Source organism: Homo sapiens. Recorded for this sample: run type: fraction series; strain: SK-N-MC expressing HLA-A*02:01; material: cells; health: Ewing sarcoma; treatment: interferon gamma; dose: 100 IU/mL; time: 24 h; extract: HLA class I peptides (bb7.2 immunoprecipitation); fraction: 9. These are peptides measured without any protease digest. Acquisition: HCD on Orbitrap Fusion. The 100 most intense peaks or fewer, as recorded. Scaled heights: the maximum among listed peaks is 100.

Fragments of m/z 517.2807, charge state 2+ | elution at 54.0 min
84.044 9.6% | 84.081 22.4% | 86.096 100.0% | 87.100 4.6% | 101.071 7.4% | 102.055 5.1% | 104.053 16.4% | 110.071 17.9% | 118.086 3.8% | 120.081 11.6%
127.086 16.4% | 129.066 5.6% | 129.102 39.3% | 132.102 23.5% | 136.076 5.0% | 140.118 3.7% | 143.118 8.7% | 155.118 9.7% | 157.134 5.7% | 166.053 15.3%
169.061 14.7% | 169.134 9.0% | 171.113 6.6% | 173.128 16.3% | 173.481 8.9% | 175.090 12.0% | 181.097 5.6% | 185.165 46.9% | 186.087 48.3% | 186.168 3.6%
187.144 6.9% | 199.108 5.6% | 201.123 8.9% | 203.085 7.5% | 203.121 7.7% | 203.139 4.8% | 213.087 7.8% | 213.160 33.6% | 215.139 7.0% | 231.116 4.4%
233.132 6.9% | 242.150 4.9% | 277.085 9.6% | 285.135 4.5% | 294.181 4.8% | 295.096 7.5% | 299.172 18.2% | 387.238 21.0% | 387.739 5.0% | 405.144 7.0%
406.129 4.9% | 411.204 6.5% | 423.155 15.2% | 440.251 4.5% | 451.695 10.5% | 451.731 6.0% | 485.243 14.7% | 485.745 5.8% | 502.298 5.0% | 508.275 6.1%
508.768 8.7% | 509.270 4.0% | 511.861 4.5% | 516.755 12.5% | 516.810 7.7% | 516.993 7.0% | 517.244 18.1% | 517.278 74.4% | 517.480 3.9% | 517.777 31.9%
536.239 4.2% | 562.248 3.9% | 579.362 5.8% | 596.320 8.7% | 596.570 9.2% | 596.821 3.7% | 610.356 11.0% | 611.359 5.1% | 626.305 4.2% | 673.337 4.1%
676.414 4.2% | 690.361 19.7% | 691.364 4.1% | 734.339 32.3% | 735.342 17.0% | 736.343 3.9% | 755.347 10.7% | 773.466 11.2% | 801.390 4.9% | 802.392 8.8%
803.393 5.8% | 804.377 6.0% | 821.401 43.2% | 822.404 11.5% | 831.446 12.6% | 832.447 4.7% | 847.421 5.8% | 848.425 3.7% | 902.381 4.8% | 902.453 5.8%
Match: VLMGMKNQL
How sure: 0.95
Could also be: -
PTMs: none; Calculated mass: 1032.5460 Da; Precursor error: +0.8 ppm; Share of listed intensity explained: 42%; Bond coverage: 4 of 8; Protein: Charged multivesicular body protein 3 (CHMP3, Q9Y3E7); Species: Homo sapiens; Observed mass: 1032.547 Da
Fragment ions: 84.044: immonium Q-NH3, 84.081: immonium K-NH3, 86.096: immonium L/I, 87.100: immonium L/I M+1, 101.071: immonium Q, 104.053: immonium M, 132.102: y1, 185.165: a2, 186.168: a2 M+1, 213.160: b2, 242.150: y2-H2O, 411.204: y7^2, 451.731: b8^2, 502.298: y4, 508.275: precursor-H2O^2, 508.768: precursor-NH3^2, 509.270: precursor-NH3^2 M+1, 517.278: precursor^2, 517.777: precursor^2 M+1, 673.337: y6-NH3, 690.361: y6, 691.364: y6 M+1, 804.377: y7-NH3, 821.401: y7, 822.404: y7 M+1, 902.453: b8
Further peaks fit a co-eluting peptide: GQLPTIQEM[+15.9949] (2+), giving 166.053: y1, 186.087: b2, 295.096: y2, 299.172: b3, 423.155: y3, 536.239: y4, 610.356: b6, 734.339: y6, 847.421: y7